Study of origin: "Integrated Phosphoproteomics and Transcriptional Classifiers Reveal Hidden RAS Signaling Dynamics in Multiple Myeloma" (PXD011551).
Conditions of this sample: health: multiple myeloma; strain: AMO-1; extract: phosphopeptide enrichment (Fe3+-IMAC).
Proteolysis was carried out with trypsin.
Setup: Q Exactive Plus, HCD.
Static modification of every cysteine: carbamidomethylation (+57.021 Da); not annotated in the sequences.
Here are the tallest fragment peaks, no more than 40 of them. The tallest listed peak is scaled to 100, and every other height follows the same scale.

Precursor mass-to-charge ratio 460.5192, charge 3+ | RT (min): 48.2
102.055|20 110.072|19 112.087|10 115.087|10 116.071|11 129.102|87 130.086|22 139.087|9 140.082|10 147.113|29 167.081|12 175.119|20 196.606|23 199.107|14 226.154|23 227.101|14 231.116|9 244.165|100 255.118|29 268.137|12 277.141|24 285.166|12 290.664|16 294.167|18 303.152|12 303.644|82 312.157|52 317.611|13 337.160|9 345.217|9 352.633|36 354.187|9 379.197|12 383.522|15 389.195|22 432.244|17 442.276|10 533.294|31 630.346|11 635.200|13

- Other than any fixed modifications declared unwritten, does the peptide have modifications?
  Yes, phosphorylation on S3 and phosphorylation on S5.

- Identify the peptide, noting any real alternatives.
  1. QRS(+79.97)MS(+79.97)PTSTPK - almost certain, 99%

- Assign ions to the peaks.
  R-NH3 immonium at 112.087, y1-H2O+ at 129.102, y1-NH3+ at 130.086, y1+ at 147.113, y2-H2O+ at 226.154, y2+ at 244.165, b2-NH3+ at 268.137, b2+ at 285.166, y3+ at 345.217, b3-H3PO4+ at 354.187, y4+ at 432.244, y5+ at 533.294, y6+ at 630.346

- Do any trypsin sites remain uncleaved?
  Missed cleavages: 1; C-terminal to R2.

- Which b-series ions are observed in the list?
  b2.

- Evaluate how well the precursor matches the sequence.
  With a calculated m/z of 460.5191, the error comes to +0.3 ppm.

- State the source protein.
  Pre-mRNA cleavage complex 2 protein Pcf11 (PCF11, O94913), residues 507 to 517.